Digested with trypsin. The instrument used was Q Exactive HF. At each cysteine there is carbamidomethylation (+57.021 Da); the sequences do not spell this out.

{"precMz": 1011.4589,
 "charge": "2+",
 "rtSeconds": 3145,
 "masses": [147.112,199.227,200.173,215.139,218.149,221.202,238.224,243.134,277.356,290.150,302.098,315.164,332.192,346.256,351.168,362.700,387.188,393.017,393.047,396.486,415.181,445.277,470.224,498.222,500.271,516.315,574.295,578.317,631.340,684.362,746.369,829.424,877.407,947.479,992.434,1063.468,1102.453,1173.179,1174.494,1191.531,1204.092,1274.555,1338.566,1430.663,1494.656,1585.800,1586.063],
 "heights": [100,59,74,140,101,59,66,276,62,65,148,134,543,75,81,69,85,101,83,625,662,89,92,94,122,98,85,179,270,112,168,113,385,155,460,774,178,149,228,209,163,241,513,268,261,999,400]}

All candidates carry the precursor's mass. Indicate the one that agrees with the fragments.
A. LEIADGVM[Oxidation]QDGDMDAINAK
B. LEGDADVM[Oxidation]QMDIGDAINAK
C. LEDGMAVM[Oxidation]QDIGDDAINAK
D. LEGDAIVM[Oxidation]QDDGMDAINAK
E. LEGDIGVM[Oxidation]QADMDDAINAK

E, sequence LEGDIGVM[Oxidation]QADMDDAINAK. Matched fragment ions of the b and y series: 8 for A, 8 for B, 9 for C, 8 for D and 16 for E.

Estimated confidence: 0.99
Marked peaks:
| m/z | ion |
|---|---|
| 147.112 | y1 |
| 218.149 | y2 |
| 332.192 | y3 |
| 445.277 | y4 |
| 516.315 | y5 |
| 631.340 | y6 |
| 746.369 | y7 |
| 877.407 | y8 |
| 992.434 | y9 |
| 1063.468 | y10 |
| 1191.531 | y11 |
| 1338.566 | y12 |
| 1494.656 | y14 |
| 243.134 | b2 |
| 415.181 | b4 |
| 684.362 | b7 |
| 315.164 | y3-NH3 |
| 1174.494 | y11-NH3 |
| 1430.663 | y14-CH4SO |
| 215.139 | a2 |
| 387.188 | a4 |
| 302.098 | EGD internal |